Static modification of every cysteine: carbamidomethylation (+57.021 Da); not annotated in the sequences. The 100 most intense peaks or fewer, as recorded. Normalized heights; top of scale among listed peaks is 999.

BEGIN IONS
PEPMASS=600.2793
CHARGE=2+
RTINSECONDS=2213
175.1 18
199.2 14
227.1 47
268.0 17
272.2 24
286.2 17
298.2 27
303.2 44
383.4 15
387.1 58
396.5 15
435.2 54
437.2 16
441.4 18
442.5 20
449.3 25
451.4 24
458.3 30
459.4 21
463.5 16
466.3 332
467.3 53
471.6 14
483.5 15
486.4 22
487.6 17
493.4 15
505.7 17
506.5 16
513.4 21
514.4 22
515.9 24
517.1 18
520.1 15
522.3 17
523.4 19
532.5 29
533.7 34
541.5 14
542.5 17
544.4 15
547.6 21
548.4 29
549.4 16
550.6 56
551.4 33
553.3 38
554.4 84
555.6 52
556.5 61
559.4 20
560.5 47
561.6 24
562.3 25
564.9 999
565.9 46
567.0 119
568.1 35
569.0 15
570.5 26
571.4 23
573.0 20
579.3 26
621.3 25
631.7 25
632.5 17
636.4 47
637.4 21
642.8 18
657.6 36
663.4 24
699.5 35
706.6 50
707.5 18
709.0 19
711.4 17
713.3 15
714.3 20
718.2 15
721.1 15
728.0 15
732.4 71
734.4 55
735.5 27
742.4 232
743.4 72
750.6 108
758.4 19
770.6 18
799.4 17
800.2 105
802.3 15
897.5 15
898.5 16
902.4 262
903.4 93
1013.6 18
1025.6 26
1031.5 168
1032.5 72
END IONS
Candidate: APECYLYQR, confident
PTMs: only the fixed ones
Monoisotopic mass: 1198.5441 Da
Precursor mass error: -0.0 ppm
Cleavages seen: 8 of 8
Measured neutral mass: 1198.544 Da
Stretches of unproven order: none
Marked peaks: y8²⁺ 564.9, y3 466.3, y6 902.4, y5 742.4, y7 1031.5, y6 M+1 903.4, y7 M+1 1032.5, y5 M+1 743.4, b6 734.4, y3 M+1 467.3, y2 303.2, b4 458.3, b6 M+1 735.5, b3 298.2, b8 1025.6, y4 579.3, y4-NH3 562.3, y3-NH3 449.3, b5 621.3

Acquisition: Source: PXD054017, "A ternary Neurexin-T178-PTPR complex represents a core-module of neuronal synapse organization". Organisms in this study: Mus musculus and Rattus norvegicus. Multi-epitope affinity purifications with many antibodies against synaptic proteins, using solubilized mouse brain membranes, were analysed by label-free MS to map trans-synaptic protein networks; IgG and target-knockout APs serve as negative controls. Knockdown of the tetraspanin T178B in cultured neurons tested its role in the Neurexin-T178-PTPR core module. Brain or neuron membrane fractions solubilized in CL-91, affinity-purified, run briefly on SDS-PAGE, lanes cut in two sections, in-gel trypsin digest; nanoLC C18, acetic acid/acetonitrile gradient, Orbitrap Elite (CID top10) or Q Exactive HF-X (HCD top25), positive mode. Recorded for this sample: material: brain membrane fraction; genotype: NRX3 knockout; treatment: affinity purification with anti-NRX3; method: Orbitrap Elite, CID top10. Cleaved with trypsin. Fragmentation: CID. MS2 resolution: low (0.5 m/z tolerance).